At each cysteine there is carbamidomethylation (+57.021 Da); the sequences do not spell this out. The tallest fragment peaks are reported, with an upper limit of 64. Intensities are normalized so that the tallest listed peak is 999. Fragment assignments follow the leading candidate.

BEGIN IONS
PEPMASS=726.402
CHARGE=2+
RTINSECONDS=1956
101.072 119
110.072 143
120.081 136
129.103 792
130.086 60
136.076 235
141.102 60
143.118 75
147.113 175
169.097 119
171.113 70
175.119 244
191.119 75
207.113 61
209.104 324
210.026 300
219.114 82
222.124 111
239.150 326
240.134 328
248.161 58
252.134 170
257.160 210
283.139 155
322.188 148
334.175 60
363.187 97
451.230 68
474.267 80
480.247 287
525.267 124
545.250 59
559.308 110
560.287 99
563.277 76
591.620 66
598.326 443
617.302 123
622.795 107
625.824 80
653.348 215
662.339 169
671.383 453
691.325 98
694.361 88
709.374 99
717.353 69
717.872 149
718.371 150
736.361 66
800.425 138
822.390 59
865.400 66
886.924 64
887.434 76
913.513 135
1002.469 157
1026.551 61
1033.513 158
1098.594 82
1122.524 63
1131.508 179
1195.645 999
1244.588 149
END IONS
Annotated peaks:
| m/z | ion |
|---|---|
| 175.119 | y1 +R |
| 671.383 | y7 |
| 800.425 | y8 +E |
| 913.513 | y9 +L |
| 1098.594 | y11 +GQ |
| 1195.645 | y12 +P |
| 598.326 | y12²⁺ |
| 257.160 | b2 +KQ |
| 653.348 | y13-H2O²⁺ |
| 239.150 | b2-H2O |
| 240.134 | b2-NH3 |
| 283.139 | internal QPG |
| 525.267 | internal PGQLE |
| 101.072 | Q immonium |
Plausible peptides:
* KQPGQLEPGAASLR, 0.90
Modifications: none; Molecular formula: C62H106N20O20; Theoretical neutral mass: 1450.7892 Da; Cleavages seen: 6 of 13; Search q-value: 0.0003; Precursor neutral mass: 1450.789 Da

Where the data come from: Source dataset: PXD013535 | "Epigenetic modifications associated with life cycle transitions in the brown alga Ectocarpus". Biological source: Ectocarpus siliculosus. Sample conditions: strain: Ec32; material: histones from isolated nuclei; extract: acid-extracted histones, SDS-PAGE gel band, protease digest. Proteins were cut into peptides with trypsin. Precursors were fragmented using HCD; instrument: Q Exactive HF-X.